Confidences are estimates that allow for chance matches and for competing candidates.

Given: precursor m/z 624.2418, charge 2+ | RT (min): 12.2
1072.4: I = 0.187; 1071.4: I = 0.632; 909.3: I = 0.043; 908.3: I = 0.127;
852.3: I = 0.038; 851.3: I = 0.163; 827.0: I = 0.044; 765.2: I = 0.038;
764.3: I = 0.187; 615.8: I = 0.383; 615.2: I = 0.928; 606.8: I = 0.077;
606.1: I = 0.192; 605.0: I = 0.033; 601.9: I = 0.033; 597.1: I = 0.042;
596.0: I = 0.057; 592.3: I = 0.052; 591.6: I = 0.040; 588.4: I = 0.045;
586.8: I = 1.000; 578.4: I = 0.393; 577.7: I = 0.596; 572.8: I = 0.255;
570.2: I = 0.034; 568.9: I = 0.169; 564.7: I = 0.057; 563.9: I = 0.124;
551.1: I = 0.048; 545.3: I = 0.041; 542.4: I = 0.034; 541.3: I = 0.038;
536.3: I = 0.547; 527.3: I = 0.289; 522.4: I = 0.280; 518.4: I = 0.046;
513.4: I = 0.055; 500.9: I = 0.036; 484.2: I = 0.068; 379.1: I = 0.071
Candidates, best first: {"ASC[Carbamidomethyl]RC[Carbamidomethyl]ESGYTG": "99%"}
PTMs: carbamidomethylation on C3 and carbamidomethylation on C5; Elemental formula: C47H74N16O20S2; Theoretical neutral mass: 1246.4707 Da; Intensity explained: 55%; Bonds covered: 6 of 10; Precursor neutral mass: 1246.469 Da; Stretches of unproven order: A1-S2, C3-E6
Marked peaks:
1072.4: I = 0.187 = ?; 1071.4: I = 0.632 = b9; 909.3: I = 0.043 = b8+i; 908.3: I = 0.127 = b8;
852.3: I = 0.038 = b7+i; 851.3: I = 0.163 = b7; 827.0: I = 0.044 = ?; 765.2: I = 0.038 = b6+i;
764.3: I = 0.187 = b6; 615.8: I = 0.383 = ?; 615.2: I = 0.928 = precursor-18^2; 606.8: I = 0.077 = ?;
606.1: I = 0.192 = ?; 605.0: I = 0.033 = ?; 601.9: I = 0.033 = ?; 597.1: I = 0.042 = ?;
596.0: I = 0.057 = ?; 592.3: I = 0.052 = ?; 591.6: I = 0.040 = ?; 588.4: I = 0.045 = ?;
586.8: I = 1.000 = b10^2; 578.4: I = 0.393 = ?; 577.7: I = 0.596 = ?; 572.8: I = 0.255 = ?;
570.2: I = 0.034 = ?; 568.9: I = 0.169 = ?; 564.7: I = 0.057 = ?; 563.9: I = 0.124 = ?;
551.1: I = 0.048 = ?; 545.3: I = 0.041 = y9^2; 542.4: I = 0.034 = ?; 541.3: I = 0.038 = ?;
536.3: I = 0.547 = b9^2 or y9-18^2; 527.3: I = 0.289 = b9-18^2; 522.4: I = 0.280 = ?; 518.4: I = 0.046 = ?;
513.4: I = 0.055 = ?; 500.9: I = 0.036 = ?; 484.2: I = 0.068 = y5; 379.1: I = 0.071 = y4-18

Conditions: Experimental condition: run type: standard; material: synthetic tryptic peptide pool. Tandem mass spectra were obtained on Orbitrap Fusion ETD by means of CID fragmentation. Fragment m/z values are accurate only to about 0.5. Origin: chemical peptide synthesis.